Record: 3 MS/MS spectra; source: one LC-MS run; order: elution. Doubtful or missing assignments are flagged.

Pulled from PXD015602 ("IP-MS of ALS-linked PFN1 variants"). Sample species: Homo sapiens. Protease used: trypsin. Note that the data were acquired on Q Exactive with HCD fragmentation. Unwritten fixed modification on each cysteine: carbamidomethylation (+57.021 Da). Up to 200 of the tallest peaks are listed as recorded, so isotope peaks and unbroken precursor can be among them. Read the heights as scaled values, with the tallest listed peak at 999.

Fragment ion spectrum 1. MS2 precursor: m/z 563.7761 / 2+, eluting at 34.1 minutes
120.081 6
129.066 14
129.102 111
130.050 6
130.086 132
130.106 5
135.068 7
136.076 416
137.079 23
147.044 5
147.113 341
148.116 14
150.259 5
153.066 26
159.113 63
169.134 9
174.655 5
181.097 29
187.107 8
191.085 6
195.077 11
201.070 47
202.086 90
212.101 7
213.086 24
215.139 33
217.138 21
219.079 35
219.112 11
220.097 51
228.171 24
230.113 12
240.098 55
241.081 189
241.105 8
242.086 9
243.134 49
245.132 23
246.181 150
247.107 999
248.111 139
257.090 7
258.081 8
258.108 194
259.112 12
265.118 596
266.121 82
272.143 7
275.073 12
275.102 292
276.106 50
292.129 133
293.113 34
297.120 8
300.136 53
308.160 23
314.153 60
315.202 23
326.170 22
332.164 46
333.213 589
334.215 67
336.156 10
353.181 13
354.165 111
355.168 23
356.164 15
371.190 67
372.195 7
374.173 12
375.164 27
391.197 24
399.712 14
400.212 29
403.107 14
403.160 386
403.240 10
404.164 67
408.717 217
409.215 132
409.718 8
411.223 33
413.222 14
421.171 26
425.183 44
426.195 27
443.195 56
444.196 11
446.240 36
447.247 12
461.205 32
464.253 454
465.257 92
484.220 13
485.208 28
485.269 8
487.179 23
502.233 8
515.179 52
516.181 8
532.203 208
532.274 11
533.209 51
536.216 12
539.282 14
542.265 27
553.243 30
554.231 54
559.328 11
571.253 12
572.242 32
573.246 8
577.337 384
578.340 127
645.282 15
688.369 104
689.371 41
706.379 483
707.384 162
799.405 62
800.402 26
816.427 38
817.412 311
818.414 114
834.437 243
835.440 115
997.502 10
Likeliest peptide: EYQELMSVK
Confidence: 0.99
Modified residues: none
Precursor error: +0.0 ppm
Matched intensity: 74%
Neutral mass: 1125.538 Da
Fragment ions: 129.102 -> y1-H2O; 130.086 -> y1-NH3; 130.106 -> y1-H2O M+1; 136.076 -> imm(Y); 137.079 -> imm(Y) M+1; 147.113 -> y1; 148.116 -> y1 M+1; 159.113 -> SV-CO internal; 187.107 -> SV internal; 191.085 -> MS-CO internal; 201.070 -> MS-H2O internal; 215.139 -> EL-CO internal; 217.138 -> LM-CO internal; 219.079 -> MS internal; 228.171 -> y2-H2O; 230.113 -> QE-CO internal; 240.098 -> QE-H2O internal; 243.134 -> EL internal; 245.132 -> LM internal; 246.181 -> y2; 258.108 -> QE internal; 259.112 -> QE internal M+1; 265.118 -> a2; 266.121 -> a2 M+1; 275.102 -> b2-H2O; 276.106 -> b2-H2O M+1; 292.129 -> YQ internal; 293.113 -> b2; 314.153 -> LMS-H2O internal; 315.202 -> y3-H2O; 332.164 -> LMS internal; 333.213 -> y3; 334.215 -> y3 M+1; 353.181 -> QEL-H2O internal; 356.164 -> ELM-H2O internal; 371.190 -> QEL internal; 372.195 -> QEL internal M+1; 374.173 -> ELM internal; 403.160 -> b3-H2O; 404.164 -> b3-H2O M+1; 408.717 -> y7-H2O++; 409.215 -> y7-H2O++ M+1; 409.718 -> y7-H2O++ M+2; 421.171 -> b3; 446.240 -> y4-H2O; 447.247 -> y4-H2O M+1; 461.205 -> ELMS internal; 464.253 -> y4; 465.257 -> y4 M+1; 502.233 -> QELM internal; 532.203 -> b4-H2O; 533.209 -> b4-H2O M+1; 559.328 -> y5-H2O; 577.337 -> y5; 578.340 -> y5 M+1; 645.282 -> b5-H2O; 688.369 -> y6-H2O; 689.371 -> y6-H2O M+1; 706.379 -> y6; 707.384 -> y6 M+1; 816.427 -> y7-H2O; 817.412 -> y7-NH3; 818.414 -> y7-NH3 M+1; 834.437 -> y7; 835.440 -> y7 M+1; 997.502 -> y8

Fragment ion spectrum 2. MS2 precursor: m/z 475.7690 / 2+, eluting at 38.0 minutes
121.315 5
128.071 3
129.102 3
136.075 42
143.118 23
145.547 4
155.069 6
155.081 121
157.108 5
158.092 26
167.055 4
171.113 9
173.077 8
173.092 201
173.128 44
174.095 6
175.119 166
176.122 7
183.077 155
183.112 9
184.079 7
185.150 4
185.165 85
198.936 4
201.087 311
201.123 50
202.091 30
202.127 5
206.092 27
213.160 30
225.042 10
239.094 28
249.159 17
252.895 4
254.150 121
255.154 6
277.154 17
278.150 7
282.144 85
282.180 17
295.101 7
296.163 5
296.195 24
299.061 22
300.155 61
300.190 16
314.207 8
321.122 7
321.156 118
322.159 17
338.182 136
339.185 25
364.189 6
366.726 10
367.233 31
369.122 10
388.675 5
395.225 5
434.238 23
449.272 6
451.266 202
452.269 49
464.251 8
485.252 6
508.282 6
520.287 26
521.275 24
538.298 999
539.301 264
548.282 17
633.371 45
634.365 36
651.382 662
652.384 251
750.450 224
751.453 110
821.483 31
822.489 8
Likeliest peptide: EAVLSLYR
Confidence: 0.99
Modified residues: none
Precursor error: +0.2 ppm
Matched intensity: 90%
Protein match: Mitochondrial ribosome and complex I assembly factor AltMIEF1 (MIEF1, L0R8F8)
Neutral mass: 949.523 Da
Fragment ions: 136.075 -> imm(Y); 143.118 -> AV-CO internal; 157.108 -> y1-H2O; 158.092 -> y1-NH3; 171.113 -> AV internal; 173.092 -> a2; 173.128 -> LS-CO internal; 174.095 -> a2 M+1; 175.119 -> y1; 176.122 -> y1 M+1; 183.077 -> b2-H2O; 183.112 -> LS-H2O internal; 184.079 -> b2-H2O M+1; 185.165 -> VL-CO internal; 201.087 -> b2; 201.123 -> LS internal; 202.091 -> b2 M+1; 202.127 -> LS internal M+1; 213.160 -> VL internal; 249.159 -> LY-CO internal; 277.154 -> LY internal; 282.144 -> b3-H2O; 282.180 -> VLS-H2O internal; 296.195 -> LSL-H2O internal; 300.155 -> b3; 300.190 -> VLS internal; 314.207 -> LSL internal; 321.156 -> y2-NH3; 322.159 -> y2-NH3 M+1; 338.182 -> y2; 339.185 -> y2 M+1; 364.189 -> SLY internal; 366.726 -> y6-H2O++; 395.225 -> b4-H2O; 434.238 -> y3-NH3; 451.266 -> y3; 452.269 -> y3 M+1; 520.287 -> y4-H2O; 521.275 -> y4-NH3; 538.298 -> y4; 539.301 -> y4 M+1; 633.371 -> y5-H2O; 651.382 -> y5; 652.384 -> y5 M+1; 750.450 -> y6; 751.453 -> y6 M+1; 821.483 -> y7; 822.489 -> y7 M+1

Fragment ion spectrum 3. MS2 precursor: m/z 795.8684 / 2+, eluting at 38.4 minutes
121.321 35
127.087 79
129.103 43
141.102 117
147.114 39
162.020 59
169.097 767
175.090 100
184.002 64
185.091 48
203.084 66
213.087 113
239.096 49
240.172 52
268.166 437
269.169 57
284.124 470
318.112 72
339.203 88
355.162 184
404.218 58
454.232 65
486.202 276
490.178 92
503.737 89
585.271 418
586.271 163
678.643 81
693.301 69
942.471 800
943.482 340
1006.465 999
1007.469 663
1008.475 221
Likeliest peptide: AMDPAVPNM[+15.9949]MIDAAK
Confidence: 0.45
Also possible: AMDPAVPNMM[+15.9949]IDAAK (0.45)
Protein match: Protein diaphanous homolog 1 (DIAPH1, O60610)
Neutral mass: 1589.722 Da
Fragment ions, assuming the first: 129.103 -> y1-H2O; 147.114 -> y1; 175.090 -> a2; 203.084 -> b2; 268.166 -> PAV internal; 269.169 -> PAV internal M+1; 284.124 -> DPA internal; 318.112 -> b3; 404.218 -> y4; 486.202 -> b5; 490.178 -> PNM[+15.9949]M internal; 503.737 -> y9++; 585.271 -> b6; 586.271 -> b6 M+1; 942.471 -> y9-CH4SO; 943.482 -> y9-CH4SO M+1; 1006.465 -> y9; 1007.469 -> y9 M+1; 1008.475 -> y9 M+2